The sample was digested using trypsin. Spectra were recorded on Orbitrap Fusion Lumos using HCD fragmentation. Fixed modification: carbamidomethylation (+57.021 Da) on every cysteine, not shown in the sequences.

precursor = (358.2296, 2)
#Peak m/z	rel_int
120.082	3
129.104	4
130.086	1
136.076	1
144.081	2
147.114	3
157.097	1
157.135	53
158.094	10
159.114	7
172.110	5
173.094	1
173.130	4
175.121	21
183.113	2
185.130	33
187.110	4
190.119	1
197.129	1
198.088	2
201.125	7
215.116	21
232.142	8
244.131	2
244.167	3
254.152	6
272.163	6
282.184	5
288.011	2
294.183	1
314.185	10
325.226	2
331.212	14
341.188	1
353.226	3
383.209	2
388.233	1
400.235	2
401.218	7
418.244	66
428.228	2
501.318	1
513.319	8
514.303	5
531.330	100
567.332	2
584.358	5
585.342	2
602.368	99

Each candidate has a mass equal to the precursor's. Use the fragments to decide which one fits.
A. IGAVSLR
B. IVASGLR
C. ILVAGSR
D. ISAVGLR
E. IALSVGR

Best fit: E
Series b and y, matched ions: 2 for A, 2 for B, 2 for C, 4 for D and 7 for E.

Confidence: high
Fragment annotation: internal VG-CO (129.10), internal VG (157.10), a2 (157.14), y1-NH3 (158.09), internal SV-CO (159.11), internal LS-CO (173.13), y1 (175.12), internal LS-H2O (183.11), b2 (185.13), internal SV (187.11), internal LS (201.13), y2-NH3 (215.12), y2 (232.14), internal SVG (244.13), internal ALS-H2O (254.15), internal ALS (272.16), y3-NH3 (314.19), y3 (331.21), y4-H2O (400.24), y4-NH3 (401.22), y4 (418.24), y5-H2O (513.32), y5-NH3 (514.30), y5 (531.33), y6-H2O (584.36), y6-NH3 (585.34), y6 (602.37)